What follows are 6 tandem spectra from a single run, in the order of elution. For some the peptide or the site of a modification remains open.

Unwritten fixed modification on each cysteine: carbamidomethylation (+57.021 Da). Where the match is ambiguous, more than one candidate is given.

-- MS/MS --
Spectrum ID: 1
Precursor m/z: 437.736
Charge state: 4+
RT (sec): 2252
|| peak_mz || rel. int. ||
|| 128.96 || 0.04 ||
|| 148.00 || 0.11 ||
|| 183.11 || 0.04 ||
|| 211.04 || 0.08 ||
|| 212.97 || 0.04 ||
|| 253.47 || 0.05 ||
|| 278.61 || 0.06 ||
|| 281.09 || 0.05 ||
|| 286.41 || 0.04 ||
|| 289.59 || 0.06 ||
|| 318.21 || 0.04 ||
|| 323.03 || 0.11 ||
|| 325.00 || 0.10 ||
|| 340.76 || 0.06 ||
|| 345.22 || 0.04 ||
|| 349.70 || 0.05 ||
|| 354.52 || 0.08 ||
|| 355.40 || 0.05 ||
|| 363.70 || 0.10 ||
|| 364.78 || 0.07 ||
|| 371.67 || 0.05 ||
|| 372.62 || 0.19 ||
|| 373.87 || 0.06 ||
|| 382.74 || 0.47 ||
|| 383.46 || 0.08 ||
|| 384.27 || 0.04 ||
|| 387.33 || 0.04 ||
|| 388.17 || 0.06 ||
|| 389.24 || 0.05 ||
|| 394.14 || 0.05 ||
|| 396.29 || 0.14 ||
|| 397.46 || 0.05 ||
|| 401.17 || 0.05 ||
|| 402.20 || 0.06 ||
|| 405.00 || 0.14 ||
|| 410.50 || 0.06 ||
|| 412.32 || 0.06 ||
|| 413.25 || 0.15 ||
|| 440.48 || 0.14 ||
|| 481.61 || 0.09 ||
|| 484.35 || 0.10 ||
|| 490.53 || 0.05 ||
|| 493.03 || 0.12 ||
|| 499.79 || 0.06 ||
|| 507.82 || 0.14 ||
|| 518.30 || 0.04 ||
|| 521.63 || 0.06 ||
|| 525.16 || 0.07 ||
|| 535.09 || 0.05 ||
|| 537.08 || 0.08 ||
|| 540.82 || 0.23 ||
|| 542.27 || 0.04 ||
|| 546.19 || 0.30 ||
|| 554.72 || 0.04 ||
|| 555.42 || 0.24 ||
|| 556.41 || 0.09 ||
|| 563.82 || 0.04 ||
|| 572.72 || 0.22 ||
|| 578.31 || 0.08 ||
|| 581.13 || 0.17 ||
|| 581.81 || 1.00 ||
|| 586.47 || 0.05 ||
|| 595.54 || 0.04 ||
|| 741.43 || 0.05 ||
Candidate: KVSDIRLGDGEKKSSE (confident)
Formula: C72H126N22O28
Calculated monoisotopic mass: 1746.9112 Da
Share of listed intensity explained: 21%
Neutral mass: 1746.915 Da
Assigned peaks:
148.00	y1
578.31	y5
382.74	y7²⁺
507.82	y14³⁺
540.82	y15³⁺
493.03	b9²⁺
413.25	b4-NH3
440.48	y8²⁺ or y12³⁺

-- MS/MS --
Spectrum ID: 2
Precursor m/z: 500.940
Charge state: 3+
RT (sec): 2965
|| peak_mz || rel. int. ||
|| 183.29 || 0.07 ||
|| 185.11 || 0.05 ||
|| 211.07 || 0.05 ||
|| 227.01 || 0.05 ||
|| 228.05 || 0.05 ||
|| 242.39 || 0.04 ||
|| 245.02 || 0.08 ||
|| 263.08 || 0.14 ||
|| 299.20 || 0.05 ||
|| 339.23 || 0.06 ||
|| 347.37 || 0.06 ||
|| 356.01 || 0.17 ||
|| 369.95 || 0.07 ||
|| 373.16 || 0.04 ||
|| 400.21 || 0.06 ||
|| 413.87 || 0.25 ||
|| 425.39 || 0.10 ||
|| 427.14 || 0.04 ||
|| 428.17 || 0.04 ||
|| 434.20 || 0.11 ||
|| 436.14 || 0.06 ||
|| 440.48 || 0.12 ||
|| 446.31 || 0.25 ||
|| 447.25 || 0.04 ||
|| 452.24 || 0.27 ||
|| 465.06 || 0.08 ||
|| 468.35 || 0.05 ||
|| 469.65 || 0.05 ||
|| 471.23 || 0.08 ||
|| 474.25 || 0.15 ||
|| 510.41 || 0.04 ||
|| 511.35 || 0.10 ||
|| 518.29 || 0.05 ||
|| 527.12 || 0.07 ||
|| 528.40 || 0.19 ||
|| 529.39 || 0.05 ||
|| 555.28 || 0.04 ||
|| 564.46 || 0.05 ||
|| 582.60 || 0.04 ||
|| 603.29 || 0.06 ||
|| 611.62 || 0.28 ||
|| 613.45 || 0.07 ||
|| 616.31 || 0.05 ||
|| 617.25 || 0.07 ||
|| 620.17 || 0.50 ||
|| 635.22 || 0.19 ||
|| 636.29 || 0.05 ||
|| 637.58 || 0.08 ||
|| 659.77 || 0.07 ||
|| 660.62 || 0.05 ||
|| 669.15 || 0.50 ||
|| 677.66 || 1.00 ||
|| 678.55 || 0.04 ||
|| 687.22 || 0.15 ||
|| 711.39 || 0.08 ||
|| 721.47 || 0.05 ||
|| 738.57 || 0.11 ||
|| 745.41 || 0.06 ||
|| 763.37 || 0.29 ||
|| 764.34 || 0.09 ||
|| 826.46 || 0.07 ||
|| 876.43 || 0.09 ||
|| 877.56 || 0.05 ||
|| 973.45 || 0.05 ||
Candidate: KVKTAPLKWGEDE (confident)
Formula: C68H109N17O21
Calculated monoisotopic mass: 1499.7984 Da
Share of listed intensity explained: 52%
Neutral mass: 1499.798 Da
Assigned peaks:
263.08	y2
635.22	y5
763.37	y6
876.43	y7
973.45	y8
687.22	y12²⁺
528.40	b5
738.57	b7
434.20	b8²⁺
620.17	b11²⁺
413.87	b11³⁺
677.66	b12²⁺
617.25	y5-H2O
339.23	b3-NH3
510.41	b5-H2O
511.35	b5-NH3
721.47	b7-NH3
452.24	b12³⁺ or y12-H2O³⁺
529.39	b5 iso1
636.29	y5 iso1
764.34	y6 iso1
877.56	y7 iso1

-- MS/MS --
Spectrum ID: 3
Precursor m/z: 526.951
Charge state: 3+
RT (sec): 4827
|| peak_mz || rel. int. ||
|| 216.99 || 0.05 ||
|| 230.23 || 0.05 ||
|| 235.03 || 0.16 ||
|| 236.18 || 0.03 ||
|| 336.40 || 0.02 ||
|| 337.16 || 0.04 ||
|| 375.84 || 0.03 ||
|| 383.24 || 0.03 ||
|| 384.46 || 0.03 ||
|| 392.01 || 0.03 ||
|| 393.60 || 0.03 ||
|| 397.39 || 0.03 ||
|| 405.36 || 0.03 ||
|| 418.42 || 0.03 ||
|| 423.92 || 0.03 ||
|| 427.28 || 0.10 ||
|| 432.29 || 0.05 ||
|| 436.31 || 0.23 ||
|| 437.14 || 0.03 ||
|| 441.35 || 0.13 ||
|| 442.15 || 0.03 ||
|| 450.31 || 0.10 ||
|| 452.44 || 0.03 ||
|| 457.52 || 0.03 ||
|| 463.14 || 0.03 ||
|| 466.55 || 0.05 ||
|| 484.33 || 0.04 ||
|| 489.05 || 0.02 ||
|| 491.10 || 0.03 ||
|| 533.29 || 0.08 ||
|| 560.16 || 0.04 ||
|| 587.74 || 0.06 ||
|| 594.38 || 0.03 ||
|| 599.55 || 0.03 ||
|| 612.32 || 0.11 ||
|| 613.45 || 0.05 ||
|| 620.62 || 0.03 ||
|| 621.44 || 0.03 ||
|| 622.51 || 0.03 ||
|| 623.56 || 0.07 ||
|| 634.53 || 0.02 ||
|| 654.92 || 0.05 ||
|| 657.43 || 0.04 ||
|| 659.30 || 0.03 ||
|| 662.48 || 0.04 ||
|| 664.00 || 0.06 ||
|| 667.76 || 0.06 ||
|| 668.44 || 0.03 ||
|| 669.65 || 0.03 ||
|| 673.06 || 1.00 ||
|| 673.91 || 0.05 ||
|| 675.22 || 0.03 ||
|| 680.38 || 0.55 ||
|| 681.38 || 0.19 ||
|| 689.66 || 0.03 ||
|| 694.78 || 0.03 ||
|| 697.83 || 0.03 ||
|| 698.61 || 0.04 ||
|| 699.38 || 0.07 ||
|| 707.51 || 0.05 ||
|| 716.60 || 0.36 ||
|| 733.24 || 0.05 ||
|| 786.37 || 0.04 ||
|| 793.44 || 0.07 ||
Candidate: TKEGPVSSLFKAVSE (confident)
Formula: C70H115N17O24
Calculated monoisotopic mass: 1577.8301 Da
Share of listed intensity explained: 53%
Neutral mass: 1577.831 Da
Assigned peaks:
235.03	y2
533.29	y5
680.38	y6
793.44	y7
230.23	b2
612.32	b6
699.38	b7
786.37	b8
450.31	b9²⁺
673.06	b13²⁺
716.60	b14²⁺
613.45	b6 iso1

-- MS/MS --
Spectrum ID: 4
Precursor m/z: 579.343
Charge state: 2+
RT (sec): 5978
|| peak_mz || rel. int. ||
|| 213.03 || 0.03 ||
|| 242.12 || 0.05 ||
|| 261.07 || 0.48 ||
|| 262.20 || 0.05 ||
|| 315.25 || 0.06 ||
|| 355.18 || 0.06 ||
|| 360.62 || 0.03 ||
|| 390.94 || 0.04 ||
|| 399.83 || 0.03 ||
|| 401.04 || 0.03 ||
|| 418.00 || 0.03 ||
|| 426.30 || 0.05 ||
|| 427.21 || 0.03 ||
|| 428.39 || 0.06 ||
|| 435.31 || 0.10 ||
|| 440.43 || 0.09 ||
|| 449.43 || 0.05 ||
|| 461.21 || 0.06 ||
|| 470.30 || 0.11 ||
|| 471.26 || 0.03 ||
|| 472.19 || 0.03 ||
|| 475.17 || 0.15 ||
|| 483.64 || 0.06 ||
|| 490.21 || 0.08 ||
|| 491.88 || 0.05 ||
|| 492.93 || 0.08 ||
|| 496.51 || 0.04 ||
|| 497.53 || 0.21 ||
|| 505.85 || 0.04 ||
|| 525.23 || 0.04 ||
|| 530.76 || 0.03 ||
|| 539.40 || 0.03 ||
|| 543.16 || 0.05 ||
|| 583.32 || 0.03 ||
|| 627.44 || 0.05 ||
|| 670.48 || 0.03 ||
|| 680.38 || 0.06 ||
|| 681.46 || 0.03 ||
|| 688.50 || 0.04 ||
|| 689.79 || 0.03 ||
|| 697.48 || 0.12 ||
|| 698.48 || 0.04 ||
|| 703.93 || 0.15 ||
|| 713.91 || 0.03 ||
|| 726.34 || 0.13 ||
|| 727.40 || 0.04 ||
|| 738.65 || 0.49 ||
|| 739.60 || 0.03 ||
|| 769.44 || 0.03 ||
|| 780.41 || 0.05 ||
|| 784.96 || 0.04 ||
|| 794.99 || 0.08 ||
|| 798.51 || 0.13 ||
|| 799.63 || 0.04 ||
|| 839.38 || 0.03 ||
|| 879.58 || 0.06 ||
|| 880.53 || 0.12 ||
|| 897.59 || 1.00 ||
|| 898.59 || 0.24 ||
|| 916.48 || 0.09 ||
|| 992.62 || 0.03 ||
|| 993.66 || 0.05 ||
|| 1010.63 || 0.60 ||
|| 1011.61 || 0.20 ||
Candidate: LKLDLNTVLE (confident)
Formula: C52H92N12O17
Calculated monoisotopic mass: 1156.6703 Da
Share of listed intensity explained: 59%
Neutral mass: 1156.671 Da
Assigned peaks:
261.07	y2
461.21	y4
688.50	y6
916.48	y8
242.12	b2
355.18	b3
470.30	b4
583.32	b5
697.48	b6
798.51	b7
897.59	b8
1010.63	b9
680.38	b6-NH3
780.41	b7-H2O
879.58	b8-H2O
880.53	b8-NH3
440.43	b8-H2O²⁺
992.62	b9-H2O
993.66	b9-NH3
471.26	b4 iso1
681.46	b6-NH3 iso1
698.48	b6 iso1
799.63	b7 iso1
898.59	b8 iso1
1011.61	b9 iso1

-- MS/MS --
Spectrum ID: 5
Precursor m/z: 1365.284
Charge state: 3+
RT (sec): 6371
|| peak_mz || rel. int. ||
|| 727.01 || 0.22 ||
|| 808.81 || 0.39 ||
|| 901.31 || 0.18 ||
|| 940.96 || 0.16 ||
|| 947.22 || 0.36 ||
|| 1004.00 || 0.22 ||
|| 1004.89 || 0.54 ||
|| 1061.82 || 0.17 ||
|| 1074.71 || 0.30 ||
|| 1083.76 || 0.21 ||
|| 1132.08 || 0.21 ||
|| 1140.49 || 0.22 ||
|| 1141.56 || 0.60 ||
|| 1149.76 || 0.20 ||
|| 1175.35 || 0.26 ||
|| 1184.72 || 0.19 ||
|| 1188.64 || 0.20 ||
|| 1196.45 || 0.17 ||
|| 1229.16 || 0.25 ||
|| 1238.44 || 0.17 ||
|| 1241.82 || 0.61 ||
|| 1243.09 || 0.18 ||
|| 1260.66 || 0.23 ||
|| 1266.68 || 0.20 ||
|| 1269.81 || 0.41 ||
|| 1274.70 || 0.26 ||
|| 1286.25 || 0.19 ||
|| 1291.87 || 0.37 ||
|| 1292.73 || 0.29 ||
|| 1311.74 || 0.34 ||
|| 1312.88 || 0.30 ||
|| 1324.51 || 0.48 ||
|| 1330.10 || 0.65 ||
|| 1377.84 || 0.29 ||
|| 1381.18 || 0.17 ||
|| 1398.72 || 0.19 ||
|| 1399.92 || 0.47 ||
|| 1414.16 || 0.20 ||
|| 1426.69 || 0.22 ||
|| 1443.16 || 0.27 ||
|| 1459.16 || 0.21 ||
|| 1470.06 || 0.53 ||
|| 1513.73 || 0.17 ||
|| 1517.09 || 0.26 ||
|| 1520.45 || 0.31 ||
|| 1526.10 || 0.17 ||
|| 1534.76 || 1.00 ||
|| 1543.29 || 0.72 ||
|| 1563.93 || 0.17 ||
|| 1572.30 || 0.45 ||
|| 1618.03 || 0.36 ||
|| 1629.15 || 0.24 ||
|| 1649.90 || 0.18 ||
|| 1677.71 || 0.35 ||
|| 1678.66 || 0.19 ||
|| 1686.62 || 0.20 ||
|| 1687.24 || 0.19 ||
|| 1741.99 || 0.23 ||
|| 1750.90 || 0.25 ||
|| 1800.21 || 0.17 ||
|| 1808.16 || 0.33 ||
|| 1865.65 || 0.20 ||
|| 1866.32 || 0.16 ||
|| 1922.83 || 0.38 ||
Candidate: AYAHQLLTSRGLTGFQFDSADSNTNGPSFGNDGADDLYA (possible)
Neutral mass: 4092.830 Da
Assigned peaks:
1398.72	y14
1141.56	b10
1311.74	b12
808.81	b15²⁺
1004.00	b18²⁺
1291.87	b24²⁺
1140.49	b21²⁺ or y11-NH3
1312.88	b12 iso1

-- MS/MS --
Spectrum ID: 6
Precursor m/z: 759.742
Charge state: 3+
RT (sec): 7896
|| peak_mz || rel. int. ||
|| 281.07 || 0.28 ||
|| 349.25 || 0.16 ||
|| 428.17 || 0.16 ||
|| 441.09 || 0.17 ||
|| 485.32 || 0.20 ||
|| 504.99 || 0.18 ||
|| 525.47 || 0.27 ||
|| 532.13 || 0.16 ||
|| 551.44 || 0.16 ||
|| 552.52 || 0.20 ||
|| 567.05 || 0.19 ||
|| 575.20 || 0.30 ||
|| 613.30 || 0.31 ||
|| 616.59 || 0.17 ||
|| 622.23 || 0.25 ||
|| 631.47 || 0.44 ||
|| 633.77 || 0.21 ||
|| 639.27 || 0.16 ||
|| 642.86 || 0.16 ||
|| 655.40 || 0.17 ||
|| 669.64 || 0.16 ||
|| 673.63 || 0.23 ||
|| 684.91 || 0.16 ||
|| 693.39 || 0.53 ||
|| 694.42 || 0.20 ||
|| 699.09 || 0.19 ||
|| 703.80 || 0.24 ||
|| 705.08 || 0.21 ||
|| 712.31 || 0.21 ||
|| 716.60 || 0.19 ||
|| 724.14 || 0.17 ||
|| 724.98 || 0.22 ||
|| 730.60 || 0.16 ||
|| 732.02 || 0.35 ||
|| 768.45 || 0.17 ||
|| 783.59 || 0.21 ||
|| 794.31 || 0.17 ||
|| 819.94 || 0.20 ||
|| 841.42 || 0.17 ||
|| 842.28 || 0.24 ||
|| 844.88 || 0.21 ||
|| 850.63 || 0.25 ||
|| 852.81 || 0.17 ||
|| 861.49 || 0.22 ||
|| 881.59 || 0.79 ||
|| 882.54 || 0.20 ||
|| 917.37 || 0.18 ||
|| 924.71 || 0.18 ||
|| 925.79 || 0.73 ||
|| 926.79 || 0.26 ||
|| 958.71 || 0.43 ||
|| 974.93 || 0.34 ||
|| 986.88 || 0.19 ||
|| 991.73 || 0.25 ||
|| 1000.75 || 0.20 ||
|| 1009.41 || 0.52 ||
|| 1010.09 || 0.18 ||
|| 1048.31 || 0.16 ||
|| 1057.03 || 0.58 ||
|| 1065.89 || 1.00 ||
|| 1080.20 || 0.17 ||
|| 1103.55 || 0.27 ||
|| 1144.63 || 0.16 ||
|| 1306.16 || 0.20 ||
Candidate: VLQLASVGIQPSSFGFANVTLE (probable)
Formula: C104H165N25O32
Calculated monoisotopic mass: 2276.2052 Da
Share of listed intensity explained: 28%
Neutral mass: 2276.204 Da
Assigned peaks:
575.20	y5
850.63	y8
525.47	b5
768.45	b8
881.59	b9
958.71	b19²⁺
1009.41	b20²⁺
1065.89	b21²⁺
693.39	b7-H2O
694.42	b7-H2O iso1
882.54	b9 iso1

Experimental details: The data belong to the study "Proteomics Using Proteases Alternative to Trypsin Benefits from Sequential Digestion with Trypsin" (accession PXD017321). The material is from Schizosaccharomyces pombe OY26. The sample: strain: oy26; material: whole cell lysate; extract: in-gel digest with GluC. The protein sample was treated with Glu-C for digestion. Spectra were acquired by CID fragmentation; the instrument was LTQ Orbitrap Elite. Fragments were measured at unit resolution, so match them within 0.5 m/z.